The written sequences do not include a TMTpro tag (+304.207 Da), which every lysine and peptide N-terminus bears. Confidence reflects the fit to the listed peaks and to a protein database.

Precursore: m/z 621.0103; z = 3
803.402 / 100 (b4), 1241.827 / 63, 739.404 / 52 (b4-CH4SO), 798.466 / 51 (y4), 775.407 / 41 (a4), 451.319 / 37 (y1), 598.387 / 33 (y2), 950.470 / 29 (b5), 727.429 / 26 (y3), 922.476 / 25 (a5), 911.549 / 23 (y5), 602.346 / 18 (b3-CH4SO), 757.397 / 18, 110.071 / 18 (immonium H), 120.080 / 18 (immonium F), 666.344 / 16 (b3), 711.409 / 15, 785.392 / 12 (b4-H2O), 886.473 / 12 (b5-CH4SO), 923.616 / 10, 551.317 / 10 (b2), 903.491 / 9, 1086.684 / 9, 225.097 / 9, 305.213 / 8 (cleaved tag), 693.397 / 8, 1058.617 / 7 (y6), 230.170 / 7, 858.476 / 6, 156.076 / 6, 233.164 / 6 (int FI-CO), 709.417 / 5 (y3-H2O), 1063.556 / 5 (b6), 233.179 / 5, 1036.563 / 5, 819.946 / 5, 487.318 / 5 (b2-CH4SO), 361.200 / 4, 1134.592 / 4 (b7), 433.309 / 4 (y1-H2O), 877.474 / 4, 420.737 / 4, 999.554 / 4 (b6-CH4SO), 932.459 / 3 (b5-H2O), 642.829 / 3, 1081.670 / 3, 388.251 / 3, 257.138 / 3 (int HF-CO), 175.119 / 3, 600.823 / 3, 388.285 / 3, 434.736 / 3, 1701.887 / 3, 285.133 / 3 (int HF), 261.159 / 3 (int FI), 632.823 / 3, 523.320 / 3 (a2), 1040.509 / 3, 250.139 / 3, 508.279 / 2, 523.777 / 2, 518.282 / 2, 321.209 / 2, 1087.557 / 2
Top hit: M[Oxidation]VN[Deamidated]HFIAEFK, confident
Monoisotopic mass: 1860.0101 Da; Precursor error: -0.5 ppm; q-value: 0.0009; Protein match: Heat shock cognate 71 kDa protein (Hspa8, P63017); Position in protein: 237-246

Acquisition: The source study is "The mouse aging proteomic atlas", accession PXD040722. Sample: Mus musculus. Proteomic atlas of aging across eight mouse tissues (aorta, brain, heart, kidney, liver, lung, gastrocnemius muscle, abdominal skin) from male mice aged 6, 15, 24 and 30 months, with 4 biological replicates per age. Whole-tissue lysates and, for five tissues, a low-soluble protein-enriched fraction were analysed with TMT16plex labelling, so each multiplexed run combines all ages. Sample conditions: strain: C57BL/6J; genotype: wild type; mixed in run: ages 6, 15, 24 and 30 months. The proteins had been digested by trypsin. Spectra from Orbitrap Fusion Lumos.